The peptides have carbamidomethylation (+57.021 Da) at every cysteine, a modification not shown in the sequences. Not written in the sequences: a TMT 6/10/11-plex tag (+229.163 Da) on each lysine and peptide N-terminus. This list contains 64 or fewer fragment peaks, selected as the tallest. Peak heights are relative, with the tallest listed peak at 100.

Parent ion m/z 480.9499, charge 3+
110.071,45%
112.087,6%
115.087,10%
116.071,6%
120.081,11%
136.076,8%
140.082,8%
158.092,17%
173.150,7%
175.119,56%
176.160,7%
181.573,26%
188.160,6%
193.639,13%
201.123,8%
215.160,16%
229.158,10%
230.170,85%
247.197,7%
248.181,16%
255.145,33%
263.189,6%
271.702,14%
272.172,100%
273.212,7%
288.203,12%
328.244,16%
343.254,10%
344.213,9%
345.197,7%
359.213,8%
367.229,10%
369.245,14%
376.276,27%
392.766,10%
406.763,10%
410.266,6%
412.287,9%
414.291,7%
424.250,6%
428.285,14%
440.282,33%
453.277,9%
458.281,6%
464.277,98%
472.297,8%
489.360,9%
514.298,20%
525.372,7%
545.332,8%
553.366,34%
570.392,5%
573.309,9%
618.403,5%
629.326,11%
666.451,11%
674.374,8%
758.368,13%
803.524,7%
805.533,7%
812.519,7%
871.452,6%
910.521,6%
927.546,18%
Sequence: RAIIEDLEPR
Posterior probability: 0.99
Lower-ranked matches: none in contention
Molecular formula: C60[13C]4H110N17[15N]O19 | Monoisotopic mass: 1439.8299 Da | Backbone bonds with an ion: 8 of 9 | From protein: Protein Hook homolog 3 (Hook3, Q8BUK6) | Position in protein: 566-575 | Measured neutral mass: 1439.828 Da | Stretches of unproven order: L7-E8
Identified fragments: 112.087 immonium R-NH3 | 158.092 y1-NH3 | 175.119 y1 | 193.639 b1++ | 229.158 b2++ | 230.170 tag ion | 255.145 y2-NH3 | 272.172 y2 | 406.763 b5++ | 440.282 b2-NH3 | 464.277 b6++ | 514.298 y4 | 553.366 b3-NH3 | 570.392 b3 | 629.326 y5 | 666.451 b4-NH3 | 758.368 y6 | 812.519 b5 | 871.452 y7 | 910.521 b6-NH3 | 927.546 b6

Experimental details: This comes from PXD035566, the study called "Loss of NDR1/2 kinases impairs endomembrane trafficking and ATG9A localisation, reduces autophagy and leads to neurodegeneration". Taxon: Mus musculus. Conditions of this sample: strain: C57BL/6J background; material: hippocampus; time: postnatal day 20; extract: total proteome (phospho-enrichment flow-through), high-pH reversed-phase fraction; tmt mix: 5 control and 5 Ndr1/2 double knockout hippocampi; fraction: high-pH fraction 4. Proteolysis was carried out with trypsin. The instrument in this experiment was Orbitrap Eclipse; ions were fragmented by HCD.